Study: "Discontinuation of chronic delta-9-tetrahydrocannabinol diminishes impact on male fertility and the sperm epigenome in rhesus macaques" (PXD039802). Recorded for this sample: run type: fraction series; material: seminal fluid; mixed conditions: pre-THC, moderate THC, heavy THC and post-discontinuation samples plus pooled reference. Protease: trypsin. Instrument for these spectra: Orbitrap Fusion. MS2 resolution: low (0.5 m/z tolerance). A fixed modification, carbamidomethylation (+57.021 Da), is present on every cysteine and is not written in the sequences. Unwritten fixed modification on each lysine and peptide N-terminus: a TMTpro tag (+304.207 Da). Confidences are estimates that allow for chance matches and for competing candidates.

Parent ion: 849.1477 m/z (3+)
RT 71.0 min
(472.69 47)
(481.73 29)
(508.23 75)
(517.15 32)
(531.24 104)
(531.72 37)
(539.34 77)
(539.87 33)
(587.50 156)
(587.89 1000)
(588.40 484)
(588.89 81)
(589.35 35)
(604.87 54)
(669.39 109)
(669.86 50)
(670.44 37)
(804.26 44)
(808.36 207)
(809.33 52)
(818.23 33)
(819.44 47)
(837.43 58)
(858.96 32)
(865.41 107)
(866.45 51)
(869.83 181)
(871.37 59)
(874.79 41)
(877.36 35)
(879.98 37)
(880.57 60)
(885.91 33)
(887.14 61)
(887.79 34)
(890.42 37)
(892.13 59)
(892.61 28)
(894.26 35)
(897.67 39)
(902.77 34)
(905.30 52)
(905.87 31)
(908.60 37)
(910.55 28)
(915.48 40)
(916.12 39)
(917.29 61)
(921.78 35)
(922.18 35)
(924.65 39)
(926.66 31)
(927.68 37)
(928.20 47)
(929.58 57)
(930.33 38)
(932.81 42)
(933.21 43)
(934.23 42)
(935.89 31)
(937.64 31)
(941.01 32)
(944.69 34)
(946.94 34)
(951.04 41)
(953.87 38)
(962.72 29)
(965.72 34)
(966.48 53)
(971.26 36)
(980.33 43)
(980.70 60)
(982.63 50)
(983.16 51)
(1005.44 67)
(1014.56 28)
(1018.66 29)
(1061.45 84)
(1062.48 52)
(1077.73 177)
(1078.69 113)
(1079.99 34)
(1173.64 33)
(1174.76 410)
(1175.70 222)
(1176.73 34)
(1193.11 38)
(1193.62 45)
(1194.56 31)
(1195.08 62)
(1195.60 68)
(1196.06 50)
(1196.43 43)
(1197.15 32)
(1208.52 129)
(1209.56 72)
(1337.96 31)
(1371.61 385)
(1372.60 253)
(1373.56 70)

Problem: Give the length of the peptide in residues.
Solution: 14 amino acid residues.

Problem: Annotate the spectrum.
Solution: y3 = 980.70, y4 = 1077.73, y5 = 1174.76, y5++ = 587.89, y6++ = 669.39, y10++ = 869.83, b4 = 808.36, b5 = 865.41, b7 = 1061.45, b7++ = 531.24, b8 = 1208.52, b9 = 1371.61, b4 13C = 809.33, b5 13C = 866.45, b7 13C = 1062.48, y4 13C = 1078.69, y5 13C = 1175.70, b8 13C = 1209.56, b9 13C = 1372.60

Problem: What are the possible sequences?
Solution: VCEDGPVFYPPPKK [high, 99%]

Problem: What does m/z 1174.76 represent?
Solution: Peak at m/z 1174.76, assigned y5: the last 5 residues (PPPKK), charge 1+.

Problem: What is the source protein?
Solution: Ribonuclease T2 (RNASET2, F7ASF6), residues 240 to 253.

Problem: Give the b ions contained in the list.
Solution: b4, b5, b7, b8 and b9.